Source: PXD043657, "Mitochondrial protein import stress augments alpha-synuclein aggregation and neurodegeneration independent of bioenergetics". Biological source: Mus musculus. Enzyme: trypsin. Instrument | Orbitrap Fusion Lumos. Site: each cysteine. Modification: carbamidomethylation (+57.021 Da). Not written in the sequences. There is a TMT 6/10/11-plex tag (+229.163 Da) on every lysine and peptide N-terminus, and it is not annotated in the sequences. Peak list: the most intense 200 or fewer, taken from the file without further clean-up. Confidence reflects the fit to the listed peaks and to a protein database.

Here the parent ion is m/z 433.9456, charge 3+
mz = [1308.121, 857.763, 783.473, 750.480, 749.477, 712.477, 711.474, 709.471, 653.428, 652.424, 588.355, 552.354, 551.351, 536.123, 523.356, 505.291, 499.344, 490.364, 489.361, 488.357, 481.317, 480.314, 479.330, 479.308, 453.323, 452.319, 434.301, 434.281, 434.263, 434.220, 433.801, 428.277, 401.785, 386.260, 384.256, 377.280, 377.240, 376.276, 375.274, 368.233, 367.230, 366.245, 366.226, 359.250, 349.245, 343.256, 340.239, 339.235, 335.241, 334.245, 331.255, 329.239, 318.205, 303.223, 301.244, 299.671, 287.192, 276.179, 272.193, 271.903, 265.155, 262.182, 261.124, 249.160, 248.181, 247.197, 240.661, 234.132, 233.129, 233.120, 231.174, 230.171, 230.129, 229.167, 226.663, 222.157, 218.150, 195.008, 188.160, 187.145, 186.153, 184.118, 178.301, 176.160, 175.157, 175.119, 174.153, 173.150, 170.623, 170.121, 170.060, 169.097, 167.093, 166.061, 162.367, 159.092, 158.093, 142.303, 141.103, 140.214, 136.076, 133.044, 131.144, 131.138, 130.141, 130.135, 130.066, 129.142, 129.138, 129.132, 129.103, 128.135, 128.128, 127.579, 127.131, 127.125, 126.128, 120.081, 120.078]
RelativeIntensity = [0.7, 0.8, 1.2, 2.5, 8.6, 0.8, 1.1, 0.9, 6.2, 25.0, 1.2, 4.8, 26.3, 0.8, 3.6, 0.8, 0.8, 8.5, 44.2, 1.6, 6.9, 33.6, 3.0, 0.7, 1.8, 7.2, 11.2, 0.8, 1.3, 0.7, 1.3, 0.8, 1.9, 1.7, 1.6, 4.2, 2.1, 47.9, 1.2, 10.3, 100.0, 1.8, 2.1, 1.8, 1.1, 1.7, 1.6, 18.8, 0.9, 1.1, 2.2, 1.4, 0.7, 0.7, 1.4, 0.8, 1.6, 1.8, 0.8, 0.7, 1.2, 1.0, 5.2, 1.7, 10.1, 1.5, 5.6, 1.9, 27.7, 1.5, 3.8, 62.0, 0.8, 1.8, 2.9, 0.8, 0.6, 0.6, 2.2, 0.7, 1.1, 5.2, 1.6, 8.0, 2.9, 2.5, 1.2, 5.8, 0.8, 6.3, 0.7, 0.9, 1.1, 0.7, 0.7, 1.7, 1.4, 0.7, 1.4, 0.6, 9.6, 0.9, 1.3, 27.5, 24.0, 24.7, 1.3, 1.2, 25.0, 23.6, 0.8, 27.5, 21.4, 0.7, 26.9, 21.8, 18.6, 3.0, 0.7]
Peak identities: 126.128 [reporter], 127.125 [reporter], 127.131 [reporter], 128.128 [reporter], 128.135 [reporter], 129.132 [reporter], 129.138 [reporter], 129.142 [reporter], 130.135 [reporter], 130.141 [reporter], 131.138 [reporter], 131.144 [reporter], 136.076 [Imm-Y], 141.103 [AP-CO internal], 169.097 [AP internal], 184.118 [b1^2], 230.171 [cleaved tag], 231.174 [cleaved tag M+1], 233.129 [PY-CO internal], 234.132 [PY-CO internal M+1], 240.661 [b2^2], 261.124 [PY internal], 276.179 [b3^2], 318.205 [y3-NH3^2], 339.235 [a1], 340.239 [a1 M+1], 359.250 [y1-NH3], 367.230 [b1], 368.233 [b1 M+1], 376.276 [y1], 377.280 [y1 M+1], 452.319 [a2], 453.323 [a2 M+1], 480.314 [b2], 481.317 [b2 M+1], 489.361 [y2], 490.364 [y2 M+1], 523.356 [a3], 551.351 [b3], 552.354 [b3 M+1], 652.424 [y3], 653.428 [y3 M+1], 749.477 [y4], 750.480 [y4 M+1]
Putative peptide: HLAPYLK, very strong
Molecular formula: C57[13C]8H104N12[15N]2O13
Calculated mass: 1298.8116 Da
Precursor mass error: +2.6 ppm
Matched intensity: 85%
Backbone bonds with an ion: 6 of 6
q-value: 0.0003
Source protein: E3 ubiquitin-protein ligase listerin (Ltn1, Q6A009)
Protein positions: 139-145
Observed mass: 1298.815 Da